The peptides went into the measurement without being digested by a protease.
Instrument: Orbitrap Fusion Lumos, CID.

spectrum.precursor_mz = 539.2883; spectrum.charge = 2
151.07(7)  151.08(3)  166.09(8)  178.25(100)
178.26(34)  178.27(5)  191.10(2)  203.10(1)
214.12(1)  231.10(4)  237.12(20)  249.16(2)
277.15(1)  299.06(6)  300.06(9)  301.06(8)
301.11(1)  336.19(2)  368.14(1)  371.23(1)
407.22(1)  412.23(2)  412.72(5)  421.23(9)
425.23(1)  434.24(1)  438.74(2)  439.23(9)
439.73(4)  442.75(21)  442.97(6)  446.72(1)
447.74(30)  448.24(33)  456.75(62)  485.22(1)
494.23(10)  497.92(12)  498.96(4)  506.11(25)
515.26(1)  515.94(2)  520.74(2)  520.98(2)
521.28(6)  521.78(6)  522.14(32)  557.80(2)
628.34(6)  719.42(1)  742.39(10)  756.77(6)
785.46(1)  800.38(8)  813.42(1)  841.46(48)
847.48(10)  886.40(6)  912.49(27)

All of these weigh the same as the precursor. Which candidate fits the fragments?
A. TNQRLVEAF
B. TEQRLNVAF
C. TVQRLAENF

B = TEQRLNVAF.

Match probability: 99%
Matched peaks:
166.09 y1+
237.12 y2+
336.19 y3+
719.42 y6+
847.48 y7+
231.10 b2+
515.26 b4+
628.34 b5+
742.39 b6+
841.46 b7+
421.23 b7++
912.49 b8+
456.75 b8++
412.23 b7-H2O++
412.72 b7-NH3++
447.74 b8-H2O++
448.24 b8-NH3++
203.10 a2+
214.12 internal NV